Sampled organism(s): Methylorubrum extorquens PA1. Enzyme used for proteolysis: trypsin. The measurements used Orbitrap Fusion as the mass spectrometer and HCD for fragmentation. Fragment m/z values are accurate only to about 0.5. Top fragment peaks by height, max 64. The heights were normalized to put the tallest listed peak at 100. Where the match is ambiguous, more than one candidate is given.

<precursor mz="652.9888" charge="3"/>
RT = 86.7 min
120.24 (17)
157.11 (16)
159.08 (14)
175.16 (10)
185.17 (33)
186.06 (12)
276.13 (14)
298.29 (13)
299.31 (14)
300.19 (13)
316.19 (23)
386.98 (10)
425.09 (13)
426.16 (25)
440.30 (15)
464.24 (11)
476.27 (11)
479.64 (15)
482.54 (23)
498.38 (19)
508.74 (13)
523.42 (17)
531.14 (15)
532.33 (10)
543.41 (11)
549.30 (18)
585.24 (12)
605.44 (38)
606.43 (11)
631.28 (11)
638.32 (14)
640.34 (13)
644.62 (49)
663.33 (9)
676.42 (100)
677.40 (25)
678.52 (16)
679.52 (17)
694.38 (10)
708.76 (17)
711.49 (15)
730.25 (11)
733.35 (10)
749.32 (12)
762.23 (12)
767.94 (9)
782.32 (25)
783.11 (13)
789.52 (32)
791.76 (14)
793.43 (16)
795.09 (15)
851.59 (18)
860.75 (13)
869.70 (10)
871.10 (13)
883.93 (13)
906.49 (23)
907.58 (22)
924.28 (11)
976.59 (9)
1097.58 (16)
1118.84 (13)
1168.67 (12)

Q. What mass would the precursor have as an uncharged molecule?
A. 1955.945 Da, calculated as (m/z − 1.00728) × 3.

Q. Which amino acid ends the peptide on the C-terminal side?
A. R, that is, arginine.

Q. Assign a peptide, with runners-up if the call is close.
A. DHLDTEASLDAIAESLTR (very strong, 99%)

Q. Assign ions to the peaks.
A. 175.16: y1; 276.13: y2; 476.27: y4; 549.30: b10 2+; 605.44: y5; 606.43: y5 13C; 676.42: y6; 677.40: y6 13C; 711.49: b6; 782.32: b7; 789.52: y7; 1097.58: b10; 1168.67: b11

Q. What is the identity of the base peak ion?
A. That's y6 at m/z 676.42, in other words the last 6 residues (AESLTR), charge 1+.

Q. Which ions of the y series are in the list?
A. y1, y2, y4, y5, y6 and y7.

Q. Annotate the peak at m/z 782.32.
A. You are looking at b7 at m/z 782.32, which corresponds to the first 7 residues (DHLDTEA), charge 1+.

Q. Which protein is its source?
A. Phenylalanine--tRNA ligase beta subunit (pheT, A0AAX3WMI9), residues 10 to 27 (not unique: other genes encoding it, 1).